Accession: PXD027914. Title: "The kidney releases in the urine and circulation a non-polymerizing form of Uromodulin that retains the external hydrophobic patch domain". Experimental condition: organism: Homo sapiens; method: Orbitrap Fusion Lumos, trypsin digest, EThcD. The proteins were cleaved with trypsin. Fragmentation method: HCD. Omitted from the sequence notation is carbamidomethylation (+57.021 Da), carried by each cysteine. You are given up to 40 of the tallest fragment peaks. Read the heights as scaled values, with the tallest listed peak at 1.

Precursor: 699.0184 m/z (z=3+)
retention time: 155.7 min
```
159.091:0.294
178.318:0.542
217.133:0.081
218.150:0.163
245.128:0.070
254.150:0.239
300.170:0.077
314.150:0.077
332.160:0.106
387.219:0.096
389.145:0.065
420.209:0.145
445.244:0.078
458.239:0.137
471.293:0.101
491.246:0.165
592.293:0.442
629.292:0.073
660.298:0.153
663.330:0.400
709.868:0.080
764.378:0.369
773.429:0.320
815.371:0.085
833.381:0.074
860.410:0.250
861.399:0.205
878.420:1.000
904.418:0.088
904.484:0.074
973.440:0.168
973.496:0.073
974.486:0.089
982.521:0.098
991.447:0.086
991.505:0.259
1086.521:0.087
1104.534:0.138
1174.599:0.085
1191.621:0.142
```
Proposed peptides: {"ASLWSDPFSLINTATASDAK": "99%"}
Mods: none
Formula: C93H143N23O32
Mass error: +3.1 ppm
Explained intensity: 80%
Bonds covered: 12 of 19
Neutral mass: 2094.033 Da
Residues the ladder does not order: A1-W4, S5-D6, P7-F8, S17-D18, A19-K20
Annotated peaks:
* 159.091 = Imm-W
* 217.133 = int PF-CO
* 218.150 = y2
* 245.128 = int PF
* 254.150 = b3-H2O
* 300.170 = int LW
* 314.150 = int PFS-H2O
* 332.160 = int PFS
* 389.145 = int WSD
* 420.209 = y4
* 445.244 = int PFSL
* 458.239 = b4
* 491.246 = y5
* 592.293 = y6
* 660.298 = b6
* 663.330 = y7
* 709.868 = y14-NH3 2+
* 764.378 = y8
* 860.410 = y9-H2O
* 861.399 = y9-NH3
* 878.420 = y9
* 904.418 = b8
* 973.440 = b9-H2O
* 973.496 = y10-H2O
* 974.486 = y10-NH3
* 991.447 = b9
* 991.505 = y10
* 1086.521 = b10-H2O
* 1104.534 = b10
* 1174.599 = y12-NH3
* 1191.621 = y12